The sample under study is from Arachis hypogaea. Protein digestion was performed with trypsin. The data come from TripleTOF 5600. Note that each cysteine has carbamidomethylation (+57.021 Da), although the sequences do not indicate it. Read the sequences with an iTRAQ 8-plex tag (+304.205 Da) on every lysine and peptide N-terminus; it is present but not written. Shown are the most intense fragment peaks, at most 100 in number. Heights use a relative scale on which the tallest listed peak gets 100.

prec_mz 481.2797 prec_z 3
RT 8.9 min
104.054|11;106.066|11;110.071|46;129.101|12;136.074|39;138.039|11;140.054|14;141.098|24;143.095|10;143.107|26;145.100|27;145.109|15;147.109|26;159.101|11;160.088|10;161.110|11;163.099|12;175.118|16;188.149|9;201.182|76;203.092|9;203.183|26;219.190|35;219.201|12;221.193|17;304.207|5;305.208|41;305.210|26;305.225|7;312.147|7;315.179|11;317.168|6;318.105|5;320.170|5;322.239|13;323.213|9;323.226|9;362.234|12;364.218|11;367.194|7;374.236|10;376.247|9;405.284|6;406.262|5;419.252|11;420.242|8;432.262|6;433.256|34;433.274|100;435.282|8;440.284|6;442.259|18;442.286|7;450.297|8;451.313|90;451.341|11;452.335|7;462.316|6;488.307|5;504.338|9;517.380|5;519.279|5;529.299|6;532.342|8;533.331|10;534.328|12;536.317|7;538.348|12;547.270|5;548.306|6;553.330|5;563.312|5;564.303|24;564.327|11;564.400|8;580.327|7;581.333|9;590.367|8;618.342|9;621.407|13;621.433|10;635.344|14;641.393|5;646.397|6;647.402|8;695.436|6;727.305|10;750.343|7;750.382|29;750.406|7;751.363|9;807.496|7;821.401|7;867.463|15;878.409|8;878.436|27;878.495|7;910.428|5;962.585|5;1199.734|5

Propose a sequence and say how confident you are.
{"QMADAGIK": "99%"}

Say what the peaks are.
451.313 y1, 564.400 y2, 621.433 y3, 807.496 y5, 433.274 b1, 564.303 b2, 635.344 b3, 750.382 b4, 821.401 b5, 878.436 b6, 405.284 a1, 536.317 a2, 104.054 immonium M, 305.210 tag ion

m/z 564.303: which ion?
The signal at m/z 564.303 is annotated b2: the first 2 residues (QM), charge 1+.